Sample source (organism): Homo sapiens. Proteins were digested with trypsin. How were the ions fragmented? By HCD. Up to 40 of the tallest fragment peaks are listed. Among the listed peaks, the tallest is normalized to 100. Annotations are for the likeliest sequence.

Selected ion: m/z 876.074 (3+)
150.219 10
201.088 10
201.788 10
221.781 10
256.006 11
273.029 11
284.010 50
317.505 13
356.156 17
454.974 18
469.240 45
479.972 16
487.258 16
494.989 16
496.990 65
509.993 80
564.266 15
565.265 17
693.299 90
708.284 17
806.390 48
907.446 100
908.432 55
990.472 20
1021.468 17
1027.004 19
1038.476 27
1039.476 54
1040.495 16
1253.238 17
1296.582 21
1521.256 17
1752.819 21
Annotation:
ion	m/z
y5	564.266
y6	693.299
y7	806.390
y8	907.446
y9	1038.476
b5	487.258
y9-NH3	1021.468
b4-H2O	356.156
b5-H2O	469.240
Best candidate: GSQTIDESLSELAEQMTIEENSSK (prob. 0.90)
Calculated mass: 2625.1963 Da
Explained intensity: 39%
Backbone bonds with an ion: 6 of 23
Protein match: Cyclin-dependent kinase 17 (CDK17, Q00537)
Organism: Homo sapiens
Observed mass: 2625.200 Da
Order not shown by the fragments: G1-I5, D6-Q15, E20-K24